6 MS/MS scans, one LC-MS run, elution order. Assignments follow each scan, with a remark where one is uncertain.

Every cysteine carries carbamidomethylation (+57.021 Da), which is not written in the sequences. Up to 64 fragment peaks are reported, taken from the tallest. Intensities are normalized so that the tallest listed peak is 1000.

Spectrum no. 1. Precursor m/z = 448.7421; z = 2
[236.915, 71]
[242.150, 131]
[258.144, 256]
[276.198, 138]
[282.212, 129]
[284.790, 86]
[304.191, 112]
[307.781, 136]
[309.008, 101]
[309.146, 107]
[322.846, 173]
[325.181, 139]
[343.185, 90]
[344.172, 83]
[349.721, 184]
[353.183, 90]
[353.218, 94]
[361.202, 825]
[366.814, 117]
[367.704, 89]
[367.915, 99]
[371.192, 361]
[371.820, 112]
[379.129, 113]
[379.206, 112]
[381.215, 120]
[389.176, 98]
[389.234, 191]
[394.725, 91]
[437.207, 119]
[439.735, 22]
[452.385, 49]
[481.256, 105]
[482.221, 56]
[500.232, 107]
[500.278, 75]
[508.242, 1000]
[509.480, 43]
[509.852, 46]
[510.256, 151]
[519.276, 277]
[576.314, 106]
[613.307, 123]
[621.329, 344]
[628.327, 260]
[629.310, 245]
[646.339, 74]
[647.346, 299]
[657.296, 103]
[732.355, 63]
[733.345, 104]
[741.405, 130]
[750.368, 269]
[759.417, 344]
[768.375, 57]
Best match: HLQELEK
Estimated confidence: 0.98
Elemental formula: C39H65N11O13
Monoisotopic mass: 895.4763 Da
From protein: Apolipoprotein F (APOF, A0ABZ3NNH3)
Assigned peaks: 389.234 = y(3) +LEK, 646.339 = y(5) +QE, 759.417 = y(6) +L, 379.206 = b(3) +HLQ, 508.242 = b(4) +E, 621.329 = b(5) +L, 750.368 = b(6) +E, 258.144 = y(2)-H2O, 628.327 = y(5)-H2O, 629.310 = y(5)-NH3, 741.405 = y(6)-H2O, 732.355 = b(6)-H2O, 733.345 = b(6)-NH3, 439.735 = parent-H2O 2+, 500.232 = internal QELE

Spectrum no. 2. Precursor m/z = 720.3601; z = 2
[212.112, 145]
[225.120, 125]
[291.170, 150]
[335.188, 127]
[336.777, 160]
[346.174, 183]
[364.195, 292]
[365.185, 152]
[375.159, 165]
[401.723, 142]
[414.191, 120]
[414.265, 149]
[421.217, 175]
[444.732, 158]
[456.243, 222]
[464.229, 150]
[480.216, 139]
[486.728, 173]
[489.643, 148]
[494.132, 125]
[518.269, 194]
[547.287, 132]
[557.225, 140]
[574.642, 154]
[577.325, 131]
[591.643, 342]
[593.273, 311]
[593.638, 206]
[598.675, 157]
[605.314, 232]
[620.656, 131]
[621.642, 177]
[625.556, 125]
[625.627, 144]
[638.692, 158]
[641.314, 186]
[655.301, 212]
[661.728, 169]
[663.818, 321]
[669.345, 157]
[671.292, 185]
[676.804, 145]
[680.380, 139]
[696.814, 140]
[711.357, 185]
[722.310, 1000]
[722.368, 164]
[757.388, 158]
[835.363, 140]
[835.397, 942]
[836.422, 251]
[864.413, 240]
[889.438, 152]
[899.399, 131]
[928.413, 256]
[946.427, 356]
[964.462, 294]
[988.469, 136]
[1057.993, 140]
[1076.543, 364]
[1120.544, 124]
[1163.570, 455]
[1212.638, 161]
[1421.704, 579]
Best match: LYSLQLEEETSK
Estimated confidence: 0.99
Elemental formula: C63H102N14O24
Monoisotopic mass: 1438.7191 Da
From protein: Peptide chain release factor 1-like, mitochondrial (MTRF1L, Q2KI15)
Assigned peaks: 335.188 = y(3) +TSK, 464.229 = y(4) +E, 593.273 = y(5) +E, 722.310 = y(6) +E, 835.397 = y(7) +L, 1076.543 = y(9) +LQ, 1163.570 = y(10) +S, 663.818 = y(11) 2+ +Y, 605.314 = b(5), 946.427 = y(8)-NH3, 655.301 = y(11)-NH3 2+, 346.174 = b(3)-H2O, 711.357 = parent-H2O 2+

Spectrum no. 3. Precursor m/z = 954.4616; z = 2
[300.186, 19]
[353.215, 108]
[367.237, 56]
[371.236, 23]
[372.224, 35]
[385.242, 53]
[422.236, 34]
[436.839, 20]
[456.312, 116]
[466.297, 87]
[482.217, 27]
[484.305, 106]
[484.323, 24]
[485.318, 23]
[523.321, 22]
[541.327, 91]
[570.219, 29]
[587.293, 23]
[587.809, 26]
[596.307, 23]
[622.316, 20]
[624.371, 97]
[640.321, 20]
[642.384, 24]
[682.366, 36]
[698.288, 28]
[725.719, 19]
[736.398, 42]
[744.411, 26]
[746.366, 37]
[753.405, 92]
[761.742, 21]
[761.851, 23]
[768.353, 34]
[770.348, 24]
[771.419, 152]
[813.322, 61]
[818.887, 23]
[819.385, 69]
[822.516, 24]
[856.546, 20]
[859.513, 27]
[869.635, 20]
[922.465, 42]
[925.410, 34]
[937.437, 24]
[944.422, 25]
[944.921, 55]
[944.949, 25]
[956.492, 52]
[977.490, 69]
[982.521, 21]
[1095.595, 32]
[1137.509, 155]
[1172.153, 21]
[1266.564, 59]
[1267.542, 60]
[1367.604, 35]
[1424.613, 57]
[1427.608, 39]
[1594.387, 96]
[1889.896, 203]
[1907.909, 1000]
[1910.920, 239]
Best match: LASVLGTEPNLDSEM[+15.9949]TSK
Estimated confidence: 0.90
Elemental formula: C79H134N20O32S
Monoisotopic mass: 1906.9194 Da
From protein: Dipeptidyl peptidase 3 (DPP3, A0AAA9T7D8)
Assigned peaks: 813.322 = y(7), 1137.509 = y(10) +PNL, 1266.564 = y(11) +E, 1367.604 = y(12) +T, 1424.613 = y(13) +G, 818.887 = y(15) 2+ +VL, 371.236 = b(4), 484.305 = b(5) +L, 541.327 = b(6) +G, 642.384 = b(7) +T, 771.419 = b(8) +E, 982.521 = b(10) +PN, 1095.595 = b(11) +L, 353.215 = b(4)-H2O, 466.297 = b(5)-H2O, 523.321 = b(6)-H2O, 624.371 = b(7)-H2O, 753.405 = b(8)-H2O, 456.312 = a(5), 922.465 = parent-CH4SO 2+, 1907.909 = parent

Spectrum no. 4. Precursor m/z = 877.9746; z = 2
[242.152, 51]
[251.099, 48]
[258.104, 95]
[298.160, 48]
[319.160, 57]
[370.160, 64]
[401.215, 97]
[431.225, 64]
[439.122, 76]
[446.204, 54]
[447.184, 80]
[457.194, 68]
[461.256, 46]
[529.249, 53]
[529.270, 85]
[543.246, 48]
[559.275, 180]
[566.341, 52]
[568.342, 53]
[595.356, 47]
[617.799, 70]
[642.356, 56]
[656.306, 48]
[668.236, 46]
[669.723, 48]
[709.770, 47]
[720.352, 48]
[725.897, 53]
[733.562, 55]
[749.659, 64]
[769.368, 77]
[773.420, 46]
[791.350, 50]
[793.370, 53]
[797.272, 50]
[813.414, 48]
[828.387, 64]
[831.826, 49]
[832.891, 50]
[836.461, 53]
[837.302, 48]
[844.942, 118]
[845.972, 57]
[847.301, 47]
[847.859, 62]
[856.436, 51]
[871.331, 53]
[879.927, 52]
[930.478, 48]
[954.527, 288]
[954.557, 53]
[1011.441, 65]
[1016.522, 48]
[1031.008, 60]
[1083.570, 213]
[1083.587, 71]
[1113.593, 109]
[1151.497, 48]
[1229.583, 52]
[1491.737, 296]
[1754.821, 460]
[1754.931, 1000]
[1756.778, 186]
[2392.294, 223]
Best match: LQIGM[+15.9949]IEGGVVLQEPR
Estimated confidence: 0.90
Elemental formula: C76H131N21O24S
Monoisotopic mass: 1753.9397 Da
Assigned peaks: 401.215 = y(3) +EPR, 529.270 = y(4) +Q, 642.356 = y(5) +L, 954.527 = y(9), 1083.587 = y(10) +E, 242.152 = b(2) +LQ, 1113.593 = b(11), 845.972 = parent-CH4SO 2+

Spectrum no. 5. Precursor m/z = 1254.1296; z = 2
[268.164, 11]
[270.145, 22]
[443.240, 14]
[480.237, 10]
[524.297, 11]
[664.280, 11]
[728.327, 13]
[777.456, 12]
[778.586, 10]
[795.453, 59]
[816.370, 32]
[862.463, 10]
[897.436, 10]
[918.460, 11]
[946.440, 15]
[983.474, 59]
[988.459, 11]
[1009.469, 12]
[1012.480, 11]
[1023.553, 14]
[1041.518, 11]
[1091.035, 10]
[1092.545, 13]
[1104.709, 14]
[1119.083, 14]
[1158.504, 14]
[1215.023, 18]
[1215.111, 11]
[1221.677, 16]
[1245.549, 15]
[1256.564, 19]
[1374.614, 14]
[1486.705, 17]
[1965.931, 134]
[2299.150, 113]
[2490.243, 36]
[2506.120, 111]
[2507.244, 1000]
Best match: LDVTLGPVPEISGPQSTSQNQDPK
Estimated confidence: 0.60
Alternatives: anything else, probability 0.40
Assigned peaks: 816.370 = y(7), 1486.705 = y(14), 1965.931 = y(19), 983.474 = y(19) 2+, 795.453 = b(8), 1221.677 = b(12), 897.436 = y(17)-H2O 2+, 946.440 = y(18)-NH3 2+, 524.297 = b(5)-H2O, 777.456 = b(8)-H2O, 2507.244 = parent

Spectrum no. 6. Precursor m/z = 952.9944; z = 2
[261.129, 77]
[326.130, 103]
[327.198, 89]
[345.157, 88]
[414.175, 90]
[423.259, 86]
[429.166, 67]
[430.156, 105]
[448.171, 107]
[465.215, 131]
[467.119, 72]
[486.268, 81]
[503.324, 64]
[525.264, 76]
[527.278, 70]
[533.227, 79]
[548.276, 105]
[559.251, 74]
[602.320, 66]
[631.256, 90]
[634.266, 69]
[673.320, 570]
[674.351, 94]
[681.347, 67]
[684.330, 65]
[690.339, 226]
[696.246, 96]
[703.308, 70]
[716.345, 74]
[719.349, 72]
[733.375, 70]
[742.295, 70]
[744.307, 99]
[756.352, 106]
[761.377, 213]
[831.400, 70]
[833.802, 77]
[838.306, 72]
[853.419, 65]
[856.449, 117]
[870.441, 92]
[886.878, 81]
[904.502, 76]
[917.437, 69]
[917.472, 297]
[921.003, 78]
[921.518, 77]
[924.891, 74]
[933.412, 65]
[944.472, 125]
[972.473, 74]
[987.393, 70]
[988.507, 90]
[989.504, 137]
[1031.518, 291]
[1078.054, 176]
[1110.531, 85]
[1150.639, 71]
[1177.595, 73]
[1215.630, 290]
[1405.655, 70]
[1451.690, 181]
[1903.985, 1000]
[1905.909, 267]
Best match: SLIDNFALNPEILCSAK
Estimated confidence: 0.90
Elemental formula: C84H137N21O27S
Monoisotopic mass: 1903.9713 Da
From protein: Telomere-associated protein RIF1 (RIF1, E1BCK1)
Assigned peaks: 465.215 = y(4), 917.472 = y(8), 1031.518 = y(9) +N, 1215.630 = y(11) +AL, 690.339 = b(6), 761.377 = b(7) +A, 988.507 = b(9) +LN, 674.351 = y(6)-NH3, 525.264 = b(5)-H2O, 673.320 = b(6)-NH3, 856.449 = b(8)-H2O, 944.472 = parent-NH3 2+

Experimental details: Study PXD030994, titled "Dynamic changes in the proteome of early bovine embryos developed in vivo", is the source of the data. Species sampled: Bos taurus. The study follows proteome changes across preimplantation development of bovine embryos produced in vivo in superovulated, inseminated donor cows. Pools of embryos at successive stages (8-12 cell, morula, compact morula, blastocyst in these runs) were compared by label-free spectral counting, with pairwise comparisons between consecutive stages. Conditions of this sample: strain: Holstein (donor dams); material: pooled embryos; setting: developed in vivo; time: blastocyst. The peptides result from digestion with trypsin. MS/MS acquired on timsTOF Pro.